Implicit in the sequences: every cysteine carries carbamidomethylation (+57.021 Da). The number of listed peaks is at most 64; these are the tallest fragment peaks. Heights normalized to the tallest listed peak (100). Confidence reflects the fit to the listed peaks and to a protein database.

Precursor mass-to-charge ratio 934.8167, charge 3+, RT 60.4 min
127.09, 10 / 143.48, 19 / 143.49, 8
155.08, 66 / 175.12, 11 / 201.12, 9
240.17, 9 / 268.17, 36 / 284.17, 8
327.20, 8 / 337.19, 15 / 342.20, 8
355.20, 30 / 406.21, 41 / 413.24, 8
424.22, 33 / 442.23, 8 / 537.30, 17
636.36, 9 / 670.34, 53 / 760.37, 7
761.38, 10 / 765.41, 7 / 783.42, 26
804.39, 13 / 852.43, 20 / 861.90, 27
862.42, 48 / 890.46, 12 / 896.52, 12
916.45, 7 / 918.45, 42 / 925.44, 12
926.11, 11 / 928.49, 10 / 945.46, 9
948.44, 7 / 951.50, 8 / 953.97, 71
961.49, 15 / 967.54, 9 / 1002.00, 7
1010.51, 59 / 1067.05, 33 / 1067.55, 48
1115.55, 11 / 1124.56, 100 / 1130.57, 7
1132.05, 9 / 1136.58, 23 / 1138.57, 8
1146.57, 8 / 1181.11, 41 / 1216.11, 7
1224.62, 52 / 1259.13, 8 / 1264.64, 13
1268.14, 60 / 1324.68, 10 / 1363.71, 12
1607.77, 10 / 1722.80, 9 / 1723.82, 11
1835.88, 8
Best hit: [+26.0157]-AGLSSIDLLALDEDVQGQVSESHKHK
Confidence: 85%
PTMs: an acetaldehyde adduct on the N-terminus
Monoisotopic mass: 2801.4196 Da
Mass error: +3.1 ppm
Matched intensity: 79%
Bond coverage: 18 of 25
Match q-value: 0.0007
Taxon: Caenorhabditis elegans
Order taken from the database: A1-G2, E13-D14, G17-Q18, S20-E21, S22-K24, H25-K26
Fragment assignments: 127.09 a2; 155.08 b2; 201.12 LS internal; 240.17 a3; 268.17 b3; 284.17 y2; 327.20 a4; 337.19 b4-H2O; 342.20 IDL internal; 355.20 b4; 413.24 DLLA internal; 424.22 b5-H2O; 442.23 b5; 537.30 b6-H2O; 636.36 y5; 670.34 b7; 783.42 b8; 804.39 y14^2; 852.43 y7; 861.90 y15^2; 896.52 b9; 918.45 y16^2; 945.46 y17-NH3^2; 951.50 y8; 953.97 y17^2; 967.54 b10; 1010.51 y18^2; 1067.05 y19^2; 1067.55 y19^2 isotope; 1115.55 y20-H2O^2; 1124.56 y20^2; 1136.58 y10; 1181.11 y21^2; 1216.11 y22-NH3^2; 1224.62 y22^2; 1259.13 y23-H2O^2; 1264.64 y11; 1268.14 y23^2; 1363.71 y12; 1607.77 y14; 1722.80 y15; 1835.88 y16

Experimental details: The biological source of the sample is Caenorhabditis elegans. Sample conditions: treatment: BS3 cross-linking; dose: 0.5 mM BS3; extract: in-gel trypsin digest of cross-linked bands. The proteins had been digested by trypsin. Instrument of acquisition: Orbitrap Ascend.